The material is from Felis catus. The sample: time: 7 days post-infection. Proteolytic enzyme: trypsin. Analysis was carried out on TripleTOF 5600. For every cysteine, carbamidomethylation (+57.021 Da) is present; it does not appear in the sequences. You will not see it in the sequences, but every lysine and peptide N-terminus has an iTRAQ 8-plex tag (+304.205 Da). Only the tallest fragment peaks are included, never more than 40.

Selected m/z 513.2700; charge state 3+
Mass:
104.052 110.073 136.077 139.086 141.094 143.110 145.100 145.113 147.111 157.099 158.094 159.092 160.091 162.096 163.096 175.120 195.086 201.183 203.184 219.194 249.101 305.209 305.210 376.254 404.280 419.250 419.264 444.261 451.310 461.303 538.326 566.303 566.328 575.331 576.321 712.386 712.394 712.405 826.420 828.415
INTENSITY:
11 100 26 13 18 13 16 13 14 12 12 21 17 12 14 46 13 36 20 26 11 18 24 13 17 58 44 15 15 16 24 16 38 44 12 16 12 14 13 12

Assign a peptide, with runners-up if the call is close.
NFMEHGLMVR
Confidence: firm

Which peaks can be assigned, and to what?
104.05	immonium M
110.07	immonium H
158.09	y(1)-17
175.12	y(1)
195.09	int. HG
419.25	b(1)
538.33	a(2)
566.33	b(2)
575.33	y(5)
712.39	y(6)
826.42	b(4)

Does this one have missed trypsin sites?
There are none.

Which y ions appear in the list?
y1, y5 and y6.

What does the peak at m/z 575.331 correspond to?
mz=575.331; ion=y(5); description=the last 5 residues (GLMVR), charge 1+

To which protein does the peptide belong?
C2 domain-containing protein (UVRAG, A0ABI8A0Z9), residues 475 to 484.